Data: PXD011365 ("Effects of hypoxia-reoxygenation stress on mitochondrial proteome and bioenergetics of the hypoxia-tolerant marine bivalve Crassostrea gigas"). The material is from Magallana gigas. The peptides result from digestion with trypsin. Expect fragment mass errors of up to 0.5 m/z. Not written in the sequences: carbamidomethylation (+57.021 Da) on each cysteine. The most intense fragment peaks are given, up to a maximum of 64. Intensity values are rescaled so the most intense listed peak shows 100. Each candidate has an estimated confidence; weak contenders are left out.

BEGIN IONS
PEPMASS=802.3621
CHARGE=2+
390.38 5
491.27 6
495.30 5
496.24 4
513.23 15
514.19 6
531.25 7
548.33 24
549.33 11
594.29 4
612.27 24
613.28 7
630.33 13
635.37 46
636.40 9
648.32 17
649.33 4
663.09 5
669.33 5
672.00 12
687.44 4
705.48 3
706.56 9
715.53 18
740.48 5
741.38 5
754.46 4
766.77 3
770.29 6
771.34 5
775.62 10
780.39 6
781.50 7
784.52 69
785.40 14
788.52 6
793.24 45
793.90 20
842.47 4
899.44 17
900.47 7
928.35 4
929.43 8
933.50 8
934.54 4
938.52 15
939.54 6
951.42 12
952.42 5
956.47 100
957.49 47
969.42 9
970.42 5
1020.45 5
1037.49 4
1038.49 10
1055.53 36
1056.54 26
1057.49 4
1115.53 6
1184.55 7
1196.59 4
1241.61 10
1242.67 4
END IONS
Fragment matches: 390.38: y3, 491.27: y4, 548.33: y5, 612.27: y12-H2O++, 630.33: b7-H2O, 635.37: y6, 636.40: y6 M+1, 648.32: b7, 649.33: b7 M+1, 672.00: y13++, 687.44: b8-H2O, 705.48: b8, 706.56: y14-H2O++, 715.53: y14++, 780.39: y7-H2O, 788.52: b9-H2O, 793.24: prec-H2O++, 899.44: y8, 900.47: y8 M+1, 938.52: y9-H2O, 951.42: b10-H2O, 952.42: b10-H2O M+1, 956.47: y9, 957.49: y9 M+1, 969.42: b10, 970.42: b10 M+1, 1037.49: y10-H2O, 1038.49: b11-H2O or y10-NH3, 1055.53: y10, 1184.55: y11, 1196.59: b13-H2O, 1241.61: y12, 1242.67: y12 M+1
Proposed sequence: SSSTGEVGTYSGTTNR, confident
Modified residues: none | Elemental formula: C63H102N20O29 | Monoisotopic mass: 1602.7122 Da | Precursor mass error: -1.6 ppm | Bond coverage: 11 of 15 | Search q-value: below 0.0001 | Precursor neutral mass: 1602.710 Da